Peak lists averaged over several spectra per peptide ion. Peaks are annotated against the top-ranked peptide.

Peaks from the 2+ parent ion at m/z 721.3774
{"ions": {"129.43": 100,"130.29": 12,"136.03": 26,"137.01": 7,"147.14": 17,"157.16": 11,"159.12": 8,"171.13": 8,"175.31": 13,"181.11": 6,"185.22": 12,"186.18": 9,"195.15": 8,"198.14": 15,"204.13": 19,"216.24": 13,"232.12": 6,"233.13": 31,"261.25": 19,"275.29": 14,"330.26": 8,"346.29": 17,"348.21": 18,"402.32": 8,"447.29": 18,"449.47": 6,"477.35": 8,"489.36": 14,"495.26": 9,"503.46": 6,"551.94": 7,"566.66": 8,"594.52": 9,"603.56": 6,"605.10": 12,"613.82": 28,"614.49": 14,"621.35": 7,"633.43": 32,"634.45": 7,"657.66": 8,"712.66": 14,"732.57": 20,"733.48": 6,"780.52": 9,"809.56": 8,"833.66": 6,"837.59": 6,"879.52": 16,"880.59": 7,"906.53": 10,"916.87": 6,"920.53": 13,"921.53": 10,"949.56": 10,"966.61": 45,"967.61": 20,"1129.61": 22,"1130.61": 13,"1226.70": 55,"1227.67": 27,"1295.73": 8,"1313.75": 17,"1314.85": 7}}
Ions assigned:
* 136.03 = imm Y
* 147.14 = y1
* 159.12 = imm W
* 198.14 = b2-H2O
* 204.13 = y2
* 216.24 = b2
* 275.29 = y3
* 346.29 = y4
* 447.29 = y5
* 613.82 = y11++
* 633.43 = y6
* 634.45 = y6 isotope
* 657.66 = y12++
* 712.66 = precursor-H2O++
* 732.57 = y7
* 733.48 = y7 isotope
* 809.56 = b7
* 879.52 = y8
* 880.59 = y8 isotope
* 949.56 = y9-NH3
* 966.61 = y9
* 967.61 = y9 isotope
* 1129.61 = y10
* 1130.61 = y10 isotope
* 1226.70 = y11
* 1227.67 = y11 isotope
* 1295.73 = b12
* 1313.75 = y12
* 1314.85 = y12 isotope
Ranking:
1. KSPYSFVWTAAGK	confident, 99%
Matched intensity: 54%
Bond coverage: 12 of 12

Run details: Organism of origin: Zea mays. How were the ions fragmented? By HCD. Low-resolution MS/MS; allow 0.5 m/z on fragment masses.